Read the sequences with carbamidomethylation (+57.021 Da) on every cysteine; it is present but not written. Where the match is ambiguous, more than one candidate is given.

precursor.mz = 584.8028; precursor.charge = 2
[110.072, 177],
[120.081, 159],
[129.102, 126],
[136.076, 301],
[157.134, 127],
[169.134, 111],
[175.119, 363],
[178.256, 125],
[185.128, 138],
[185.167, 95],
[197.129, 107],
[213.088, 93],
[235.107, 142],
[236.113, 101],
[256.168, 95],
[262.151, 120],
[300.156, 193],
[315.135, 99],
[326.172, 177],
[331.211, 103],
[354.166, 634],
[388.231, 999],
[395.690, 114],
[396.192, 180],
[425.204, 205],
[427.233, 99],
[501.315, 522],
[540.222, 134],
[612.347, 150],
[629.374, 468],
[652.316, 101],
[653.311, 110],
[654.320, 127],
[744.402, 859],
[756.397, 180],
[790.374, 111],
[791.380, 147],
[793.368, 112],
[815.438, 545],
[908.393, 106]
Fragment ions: y(4) 388.23, y(7) 744.40, b(3) 354.17, y(8) 815.44, y(5) 501.32, y(6) 629.37, y(1) 175.12, b(4) 425.20, int LAD 300.16, a(3) 326.17, y(6)-NH3 612.35, int LA 185.13, int LA-CO 157.13, y(3) 331.21, a(2) 213.09
Putative peptide: (pyro)-QELADQIGGVR, 0.99
Chemical formula: C49H81N15O18
Mass error: +2.3 ppm
Explained intensity: 63%
Bond coverage: 7 of 10
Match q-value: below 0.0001
Measured neutral mass: 1167.591 Da

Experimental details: Species: Moorella thermoacetica ATCC 39073. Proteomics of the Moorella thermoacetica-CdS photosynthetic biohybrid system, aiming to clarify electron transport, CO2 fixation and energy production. Conditions of this sample: strain: ATCC 39073. The proteins were cleaved with trypsin. MS instrument: Orbitrap Fusion Lumos | fragmentation: HCD.